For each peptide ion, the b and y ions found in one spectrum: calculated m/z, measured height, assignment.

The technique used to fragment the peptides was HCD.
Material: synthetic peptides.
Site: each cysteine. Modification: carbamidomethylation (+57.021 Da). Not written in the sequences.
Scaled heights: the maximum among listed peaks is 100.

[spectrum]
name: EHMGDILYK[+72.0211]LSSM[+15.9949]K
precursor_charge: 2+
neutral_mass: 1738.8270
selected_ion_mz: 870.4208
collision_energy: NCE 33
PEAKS
mz 147.1128 intensity 17.4 <y1>
mz 267.1088 intensity 100.0 <b2>
mz 294.1482 intensity 11.4 <y2>
mz 381.1802 intensity 13.4 <y3>
mz 398.1493 intensity 44.8 <b3>
mz 455.1707 intensity 3.8 <b4>
mz 468.2122 intensity 20.3 <y4>
mz 570.1977 intensity 13.6 <b5>
mz 581.2963 intensity 18.2 <y5>
mz 683.2817 intensity 15.0 <b6>
mz 781.4124 intensity 6.7 <y6>
mz 796.3658 intensity 15.8 <b7>
mz 805.8995 intensity 5.9 <y13^2+>
mz 944.4758 intensity 13.6 <y7>
mz 959.4291 intensity 14.1 <b8>
mz 1057.5598 intensity 13.0 <y8>
mz 1159.5452 intensity 12.7 <b9>
mz 1170.6439 intensity 5.0 <y9>
mz 1272.6293 intensity 5.5 <b10>
mz 1285.6708 intensity 4.7 <y10>
mz 1342.6923 intensity 19.1 <y11>
mz 1473.7328 intensity 22.3 <y12>

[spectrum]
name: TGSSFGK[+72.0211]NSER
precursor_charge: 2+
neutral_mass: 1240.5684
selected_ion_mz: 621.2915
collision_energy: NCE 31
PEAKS
mz 159.0764 intensity 55.2 <b2>
mz 175.1190 intensity 66.5 <y1>
mz 246.1084 intensity 27.3 <b3>
mz 304.1616 intensity 5.8 <y2>
mz 333.1405 intensity 2.8 <b4>
mz 353.1799 intensity 1.0 <y5^2+>
mz 369.1768 intensity 2.4 <b7^2+>
mz 381.6907 intensity 1.9 <y6^2+>
mz 391.1936 intensity 18.6 <y3>
mz 455.2249 intensity 11.7 <y7^2+>
mz 480.2089 intensity 2.5 <b5>
mz 498.7409 intensity 1.8 <y8^2+>
mz 505.2365 intensity 33.6 <y4>
mz 542.2569 intensity 6.1 <y9^2+>
mz 705.3526 intensity 26.3 <y5>
mz 762.3741 intensity 100.0 <y6>
mz 909.4424 intensity 63.1 <y7>
mz 938.4214 intensity 1.5 <b9>
mz 996.4745 intensity 39.6 <y8>
mz 1083.5065 intensity 10.9 <y9>
mz 1140.5280 intensity 10.8 <y10>

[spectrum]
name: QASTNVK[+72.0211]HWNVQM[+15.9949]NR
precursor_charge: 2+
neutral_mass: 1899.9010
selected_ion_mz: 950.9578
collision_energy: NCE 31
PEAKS
mz 175.1190 intensity 97.4 <y1>
mz 200.1030 intensity 24.9 <b2>
mz 287.1350 intensity 21.5 <b3>
mz 289.1619 intensity 17.3 <y2>
mz 388.1827 intensity 21.7 <b4>
mz 436.1973 intensity 58.4 <y3>
mz 482.2269 intensity 29.7 <y7^2+>
mz 502.2256 intensity 18.2 <b5>
mz 550.7563 intensity 41.6 <y8^2+>
mz 564.2559 intensity 40.3 <y4>
mz 601.2940 intensity 9.4 <b6>
mz 650.8144 intensity 11.3 <y9^2+>
mz 663.3243 intensity 15.1 <y5>
mz 700.3486 intensity 38.2 <y10^2+>
mz 733.3628 intensity 3.0 <b12^2+>
mz 757.3701 intensity 11.4 <y11^2+>
mz 777.3672 intensity 86.3 <y6>
mz 801.4101 intensity 12.9 <b7>
mz 807.8939 intensity 28.7 <y12^2+>
mz 851.4099 intensity 78.8 <y13^2+>
mz 886.9285 intensity 10.5 <y14^2+>
mz 938.4690 intensity 45.1 <b8>
mz 963.4465 intensity 43.8 <y7>
mz 1100.5054 intensity 100.0 <y8>
mz 1124.5483 intensity 10.1 <b9>
mz 1300.6215 intensity 36.5 <y9>
mz 1337.6597 intensity 59.4 <b11>
mz 1399.6899 intensity 25.1 <y10>

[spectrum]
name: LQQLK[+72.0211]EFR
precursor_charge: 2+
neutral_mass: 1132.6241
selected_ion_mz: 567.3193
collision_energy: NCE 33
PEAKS
mz 175.1190 intensity 13.3 <y1>
mz 242.1499 intensity 29.2 <b2>
mz 322.1874 intensity 24.4 <y2>
mz 326.1767 intensity 1.7 <y4^2+>
mz 342.2080 intensity 0.4 <b5^2+>
mz 370.2085 intensity 11.8 <b3>
mz 382.7187 intensity 1.7 <y5^2+>
mz 446.7480 intensity 0.7 <y6^2+>
mz 451.2299 intensity 22.4 <y3>
mz 483.2926 intensity 1.5 <b4>
mz 510.7773 intensity 0.5 <y7^2+>
mz 651.3461 intensity 32.8 <y4>
mz 683.4086 intensity 1.2 <b5>
mz 764.4301 intensity 42.4 <y5>
mz 892.4887 intensity 100.0 <y6>
mz 1020.5472 intensity 8.2 <y7>

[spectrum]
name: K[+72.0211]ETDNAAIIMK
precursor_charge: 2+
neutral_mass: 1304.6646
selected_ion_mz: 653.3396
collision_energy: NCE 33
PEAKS
mz 147.1128 intensity 86.3 <y1>
mz 278.1533 intensity 60.9 <y2>
mz 330.1660 intensity 47.1 <b2>
mz 391.2374 intensity 58.9 <y3>
mz 401.6825 intensity 2.2 <b7^2+>
mz 431.2137 intensity 19.2 <b3>
mz 458.2245 intensity 1.7 <b8^2+>
mz 504.3214 intensity 21.3 <y4>
mz 546.2406 intensity 5.1 <b4>
mz 575.3585 intensity 18.4 <y5>
mz 646.3956 intensity 10.7 <y6>
mz 731.3206 intensity 13.5 <b6>
mz 760.4386 intensity 19.4 <y7>
mz 802.3577 intensity 12.7 <b7>
mz 875.4655 intensity 24.2 <y8>
mz 915.4418 intensity 10.8 <b8>
mz 976.5132 intensity 100.0 <y9>
mz 1028.5259 intensity 3.6 <b9>
mz 1105.5558 intensity 33.7 <y10>

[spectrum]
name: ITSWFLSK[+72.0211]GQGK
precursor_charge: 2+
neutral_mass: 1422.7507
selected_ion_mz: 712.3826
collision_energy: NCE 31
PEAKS
mz 147.1128 intensity 18.5 <y1>
mz 204.1343 intensity 25.6 <y2>
mz 215.1390 intensity 49.4 <b2>
mz 302.1711 intensity 27.5 <b3>
mz 389.2143 intensity 47.7 <y4>
mz 488.2504 intensity 4.2 <b4>
mz 561.8007 intensity 2.2 <y9^2+>
mz 589.3304 intensity 39.5 <y5>
mz 605.3168 intensity 1.8 <y10^2+>
mz 635.3188 intensity 5.2 <b5>
mz 655.8406 intensity 0.5 <y11^2+>
mz 676.3624 intensity 94.7 <y6>
mz 748.4028 intensity 0.8 <b6>
mz 789.4465 intensity 81.2 <y7>
mz 835.4349 intensity 1.7 <b7>
mz 936.5149 intensity 100.0 <y8>
mz 1122.5942 intensity 38.6 <y9>
mz 1209.6262 intensity 52.9 <y10>
mz 1277.6525 intensity 1.4 <b11>
mz 1310.6740 intensity 10.3 <y11>

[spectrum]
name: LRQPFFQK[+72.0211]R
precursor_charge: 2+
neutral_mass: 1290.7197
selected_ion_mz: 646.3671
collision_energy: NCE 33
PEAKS
mz 175.1190 intensity 96.4 <y1>
mz 270.1924 intensity 37.6 <b2>
mz 375.2350 intensity 5.2 <y2>
mz 398.2510 intensity 18.3 <b3>
mz 503.2936 intensity 5.4 <y3>
mz 559.3113 intensity 6.1 <b8^2+>
mz 589.8251 intensity 8.0 <y8^2+>
mz 642.3722 intensity 13.1 <b5>
mz 650.3621 intensity 19.5 <y4>
mz 789.4406 intensity 17.5 <b6>
mz 797.4304 intensity 14.8 <y5>
mz 894.4832 intensity 100.0 <y6>
mz 917.4992 intensity 36.8 <b7>
mz 1022.5418 intensity 65.1 <y7>
mz 1117.6152 intensity 17.6 <b8>

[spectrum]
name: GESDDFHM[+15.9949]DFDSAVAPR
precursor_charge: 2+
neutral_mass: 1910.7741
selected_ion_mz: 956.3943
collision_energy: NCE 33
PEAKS
mz 175.1190 intensity 41.2 <y1>
mz 187.0713 intensity 16.7 <b2>
mz 272.1717 intensity 23.7 <y2>
mz 343.2088 intensity 38.7 <y3>
mz 600.3464 intensity 100.0 <y6>
mz 631.2852 intensity 43.8 <y11^2+>
mz 715.3734 intensity 19.5 <y7>
mz 762.3328 intensity 19.8 <y13^2+>
mz 788.2845 intensity 24.4 <b7>
mz 862.4418 intensity 45.4 <y8>
mz 977.4687 intensity 64.0 <y9>
mz 1124.5040 intensity 36.7 <y10>

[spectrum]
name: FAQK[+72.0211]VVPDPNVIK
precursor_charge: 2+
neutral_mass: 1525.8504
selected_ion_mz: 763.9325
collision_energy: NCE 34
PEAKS
mz 147.1128 intensity 13.2 <y1>
mz 219.1128 intensity 10.7 <b2>
mz 260.1969 intensity 13.4 <y2>
mz 347.1714 intensity 16.1 <b3>
mz 359.2653 intensity 2.7 <y3>
mz 473.3082 intensity 1.6 <y4>
mz 547.2875 intensity 25.0 <b4>
mz 570.3610 intensity 100.0 <y5>
mz 646.3559 intensity 11.3 <b5>
mz 685.3879 intensity 2.8 <y6>
mz 690.3983 intensity 4.9 <y12^2+>
mz 745.4243 intensity 2.6 <b6>
mz 782.4407 intensity 70.1 <y7>
mz 881.5091 intensity 45.8 <y8>
mz 980.5775 intensity 30.1 <y9>
mz 1180.6936 intensity 12.6 <y10>
mz 1380.7522 intensity 2.1 <b12>